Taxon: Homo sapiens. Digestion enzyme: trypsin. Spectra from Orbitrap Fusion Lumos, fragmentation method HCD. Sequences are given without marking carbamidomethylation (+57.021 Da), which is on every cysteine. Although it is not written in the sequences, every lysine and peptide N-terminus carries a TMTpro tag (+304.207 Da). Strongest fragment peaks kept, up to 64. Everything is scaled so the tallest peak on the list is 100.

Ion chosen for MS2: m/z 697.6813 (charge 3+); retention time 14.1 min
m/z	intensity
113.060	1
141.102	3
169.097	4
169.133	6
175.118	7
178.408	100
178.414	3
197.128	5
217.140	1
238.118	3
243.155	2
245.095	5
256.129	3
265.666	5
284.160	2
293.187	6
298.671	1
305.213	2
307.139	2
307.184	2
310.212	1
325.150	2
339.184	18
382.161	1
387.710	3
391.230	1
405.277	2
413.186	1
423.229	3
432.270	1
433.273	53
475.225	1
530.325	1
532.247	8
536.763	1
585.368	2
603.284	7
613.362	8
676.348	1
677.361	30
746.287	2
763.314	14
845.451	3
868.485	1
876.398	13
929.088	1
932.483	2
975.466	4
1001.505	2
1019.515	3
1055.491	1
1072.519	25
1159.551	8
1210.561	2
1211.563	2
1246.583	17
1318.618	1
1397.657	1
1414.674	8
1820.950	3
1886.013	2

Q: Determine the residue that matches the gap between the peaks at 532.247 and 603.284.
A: Subtraction gives 71.037, which matches the residue mass of alanine (A) (71.037).

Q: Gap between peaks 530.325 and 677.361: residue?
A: Here the gap is 147.036, a match for methionine (M) with oxidation with its residue mass of 147.035.

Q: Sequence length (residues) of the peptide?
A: 17 residues in total.

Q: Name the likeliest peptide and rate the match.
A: QPM(+15.99)PASSPVICAGGQDR
ID confidence: near certain, 99%

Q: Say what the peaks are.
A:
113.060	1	unassigned
141.102	3	int. PA-CO
169.097	4	int. PA
169.133	6	int. PV-CO
175.118	7	y1
178.408	100	unassigned
178.414	3	unassigned
197.128	5	int. PV
217.140	1	unassigned
238.118	3	y4(2+)
243.155	2	unassigned
245.095	5	int. PM(+15.99)
256.129	3	int. PAS
265.666	5	unassigned
284.160	2	int. SPV
293.187	6	unassigned
298.671	1	unassigned
305.213	2	whole tag
307.139	2	unassigned
307.184	2	unassigned
310.212	1	int. PVI
325.150	2	unassigned
339.184	18	unassigned
382.161	1	y7(2+)
387.710	3	unassigned
391.230	1	unassigned
405.277	2	a1
413.186	1	int. PM(+15.99)PA
423.229	3	unassigned
432.270	1	unassigned
433.273	53	b1
475.225	1	y4
530.325	1	b2
532.247	8	y5
536.763	1	y10(2+)
585.368	2	unassigned
603.284	7	y6
613.362	8	b3-CH4SO
676.348	1	parent-CH4SO(3+)
677.361	30	b3
746.287	2	y7-NH3
763.314	14	y7
845.451	3	b5
868.485	1	b6-CH4SO
876.398	13	y8
929.088	1	unassigned
932.483	2	b6
975.466	4	y9
1001.505	2	b7-H2O
1019.515	3	b7
1055.491	1	y10-NH3
1072.519	25	y10
1159.551	8	y11
1210.561	2	unassigned
1211.563	2	unassigned
1246.583	17	y12
1318.618	1	unassigned
1397.657	1	y14-NH3
1414.674	8	y14
1820.950	3	unassigned
1886.013	2	unassigned

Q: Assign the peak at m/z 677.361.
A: mz=677.361; ion=b3; description=the first 3 residues (QPM), charge 1+

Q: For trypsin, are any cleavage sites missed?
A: Missed cleavages: none.